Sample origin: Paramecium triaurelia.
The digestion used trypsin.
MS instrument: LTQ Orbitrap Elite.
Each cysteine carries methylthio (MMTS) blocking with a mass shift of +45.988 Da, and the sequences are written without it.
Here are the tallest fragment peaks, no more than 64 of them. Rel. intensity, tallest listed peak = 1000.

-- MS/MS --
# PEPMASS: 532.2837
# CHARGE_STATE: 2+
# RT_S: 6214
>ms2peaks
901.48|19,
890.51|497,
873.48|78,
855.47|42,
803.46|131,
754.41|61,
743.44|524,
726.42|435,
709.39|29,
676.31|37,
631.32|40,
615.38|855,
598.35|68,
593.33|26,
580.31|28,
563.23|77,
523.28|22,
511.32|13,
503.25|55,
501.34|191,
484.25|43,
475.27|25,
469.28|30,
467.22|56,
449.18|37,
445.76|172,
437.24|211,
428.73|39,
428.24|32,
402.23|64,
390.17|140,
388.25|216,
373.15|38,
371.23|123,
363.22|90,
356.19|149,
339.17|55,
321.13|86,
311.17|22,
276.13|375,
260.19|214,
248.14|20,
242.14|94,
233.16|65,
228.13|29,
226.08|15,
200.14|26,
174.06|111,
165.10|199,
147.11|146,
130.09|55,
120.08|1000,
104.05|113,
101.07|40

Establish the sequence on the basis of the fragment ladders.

The precursor at m/z 532.2837, charge 2+, has a neutral mass of 1062.553 Da.

With water plus a proton (19.018) as the starting point, the y ladder from the C-terminus reads:
y1 147.11: +128.09 = K
y2 260.19: +113.08 = L/I
y3 388.25: +128.06 = Q
y4 501.34: +113.09 = L/I
y5 615.38: +114.04 = N
y6 743.44: +128.06 = Q
y7 890.51: +147.07 = F
Last y ion to MH+: 173.05 = M with the terminal +42.01

b series (read from the N-terminus; start 1.007, a proton):
b1 174.06: +173.05 = M with the terminal +42.01
b2 321.13: +147.07 = F
b3 449.18: +128.05 = Q
b4 563.23: +114.05 = N
b5 676.31: +113.08 = L/I
The last b ion falls 369.24 short of MH+ minus water, which corresponds to a gap (residues unknown)

matched_peptide = [+42.0106]-MFQNIQLK; calculated_mass = 1062.553 Da. Note that the steps do not separate L from I.

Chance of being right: 99%
Peak labels: 120.08 -> imm(F) | 615.38 -> y5 | 743.44 -> y6 | 890.51 -> y7 | 726.42 -> y6-NH3 | 276.13 -> int FQ | 388.25 -> y3 | 260.19 -> y2 | 437.24 -> y7-NH3^2+ | 501.34 -> y4 | 445.76 -> y7^2+ | 356.19 -> int QNI | 147.11 -> y1 | 390.17 -> int FQN | 371.23 -> y3-NH3 | 104.05 -> imm(M) | 174.06 -> b1 | 321.13 -> b2 | 873.48 -> y7-NH3 | 563.23 -> b4 | 598.35 -> y5-NH3 | 130.09 -> y1-NH3 | 484.25 -> int QNIQ | 676.31 -> b5 | 449.18 -> b3 | 228.13 -> int NI | 200.14 -> int NI-CO | 523.28 -> p-H2O^2+ | 248.14 -> int FQ-CO